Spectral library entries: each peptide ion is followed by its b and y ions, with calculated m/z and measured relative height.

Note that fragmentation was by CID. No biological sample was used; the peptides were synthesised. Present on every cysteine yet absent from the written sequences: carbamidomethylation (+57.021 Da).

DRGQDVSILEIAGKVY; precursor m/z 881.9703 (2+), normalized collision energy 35
409.245 13 y3
457.215 26 b4
466.266 39 y4
537.303 39 y5
557.280 65 b10 2+
572.242 143 b5
596.353 13 y11 2+
613.822 26 b11 2+
649.341 39 b12 2+
650.387 39 y6
653.866 26 y12 2+
671.311 91 b6
677.852 26 b13 2+
717.896 26 y13 2+
741.899 91 b14 2+
746.406 26 y14 2+
758.343 26 b7
779.430 52 y7
791.433 999 b15 2+
824.457 246 y15 2+
871.427 91 b8
892.514 26 y8
984.511 91 b9
1005.598 26 y9
1092.630 39 y10
1113.553 169 b10
1191.698 78 y11
1226.638 182 b11
1297.675 195 b12
1354.696 156 b13
1482.791 26 b14

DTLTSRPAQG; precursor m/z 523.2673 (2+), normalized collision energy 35
204.098 50 y2
217.082 83 b2
330.166 100 b3
372.188 849 y4
386.203 17 b7 2+
415.230 400 y8 2+
421.722 117 b8 2+
431.214 616 b4
465.754 283 y9 2+
485.751 999 b9 2+
528.289 50 y5
615.321 599 y6
674.347 916 b6
716.369 749 y7
829.453 200 y8
842.437 117 b8

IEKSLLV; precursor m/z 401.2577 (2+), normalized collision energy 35
118.086 118 y1
231.170 118 y2
243.134 353 b2
342.718 353 b6 2+
559.381 764 y5
571.345 176 b5
684.429 999 b6
688.424 176 y6

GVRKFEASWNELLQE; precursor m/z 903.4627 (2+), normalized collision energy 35
276.119 30 y2
313.198 40 b3
389.203 50 y3
394.724 10 b7 2+
441.293 50 b4
502.287 70 y4
531.280 20 b9 2+
588.362 110 b5
631.330 30 y5
652.823 270 b11 2+
709.365 240 b12 2+
717.404 260 b6
745.373 100 y6
747.367 60 y12 2+
765.907 699 b13 2+
788.441 290 b7
825.418 80 y13 2+
829.936 999 b14 2+
874.952 20 y14 2+
875.473 150 b8
931.452 40 y7
1018.484 40 y8
1061.553 220 b9
1089.521 50 y9
1175.596 170 b10
1218.564 50 y10
1304.638 300 b11
1365.632 20 y11
1417.722 400 b12
1493.727 30 y12
1530.806 430 b13

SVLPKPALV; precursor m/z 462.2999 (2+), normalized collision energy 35
187.108 300 b2
300.192 450 b3
312.708 30 y6 2+
369.250 709 y7 2+
397.245 10 b4
399.260 10 y4
403.760 60 b8 2+
527.355 10 y5
624.408 999 y6
693.429 20 b7
737.492 410 y7
806.513 180 b8

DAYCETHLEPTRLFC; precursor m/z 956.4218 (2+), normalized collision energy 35
586.798 10 y9 2+
595.302 30 y4
637.322 10 y10 2+
639.208 10 b5
696.350 30 y5
737.325 160 b12 2+
740.256 20 b6
781.858 100 y12 2+
793.403 999 y6
863.390 110 y13 2+
867.401 250 b14 2+
877.315 160 b7
898.908 260 y14 2+
922.445 370 y7
990.399 270 b8
1035.529 270 y8
1119.441 539 b9
1172.588 210 y9
1273.636 140 y10
1317.542 10 b11
1402.678 50 y11
1473.643 20 b12
1562.709 20 y12
1586.727 20 b13

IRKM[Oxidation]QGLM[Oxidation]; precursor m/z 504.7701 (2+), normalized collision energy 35
166.053 243 y1
270.192 108 b2
279.137 108 y2
398.287 270 b3
422.247 459 b7 2+
464.217 999 y4
545.323 135 b4
611.253 27 y5
673.381 189 b5
730.403 162 b6
739.348 324 y6
843.487 594 b7

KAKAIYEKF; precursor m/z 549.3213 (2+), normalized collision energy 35
166.086 20 y1
200.139 40 b2
293.647 20 y4 2+
294.181 110 y2
328.234 50 b3
399.271 20 b4
402.734 20 b7 2+
423.224 30 y3
449.755 70 y7 2+
466.782 999 b8 2+
485.274 60 y8 2+
512.355 120 b5
586.287 120 y4
675.419 110 b6
699.371 60 y5
770.408 120 y6
804.461 539 b7
898.503 110 y7
932.556 50 b8
969.540 160 y8